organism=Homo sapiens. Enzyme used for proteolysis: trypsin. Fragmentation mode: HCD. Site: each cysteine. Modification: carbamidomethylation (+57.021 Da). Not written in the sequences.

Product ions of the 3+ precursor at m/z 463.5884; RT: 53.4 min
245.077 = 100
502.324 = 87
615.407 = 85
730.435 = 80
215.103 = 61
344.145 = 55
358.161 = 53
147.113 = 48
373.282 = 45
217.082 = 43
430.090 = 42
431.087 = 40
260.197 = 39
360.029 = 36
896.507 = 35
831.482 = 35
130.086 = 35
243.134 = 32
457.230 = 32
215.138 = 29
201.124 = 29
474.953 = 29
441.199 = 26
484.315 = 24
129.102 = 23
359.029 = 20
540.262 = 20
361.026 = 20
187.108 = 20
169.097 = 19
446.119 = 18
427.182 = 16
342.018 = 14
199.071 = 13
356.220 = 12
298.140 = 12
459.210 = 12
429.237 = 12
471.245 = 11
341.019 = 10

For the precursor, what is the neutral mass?
1387.743 Da. Working: subtract the proton mass 1.00728 from the m/z, then multiply by 3.

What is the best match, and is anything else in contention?
* VDELTTDLEILK, 99%

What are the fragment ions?
y1-H2O 129.102, y1-NH3 130.086, y1 147.113, a2 187.108, TD-H2O internal 199.071, b2 215.103, LT internal 215.138, TD internal 217.082, EL internal 243.134, DE internal 245.077, y2 260.197, b3 344.145, LEI internal 356.220, DEL internal 358.161, y3 373.282, a4 429.237, b4 457.230, DELT internal 459.210, DLEI internal 471.245, y4-H2O 484.315, y4 502.324, b5-H2O 540.262, y5 615.407, y6 730.435, y7 831.482

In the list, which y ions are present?
y1, y2, y3, y4, y5, y6 and y7.

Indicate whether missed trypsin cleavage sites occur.
The peptide contains none.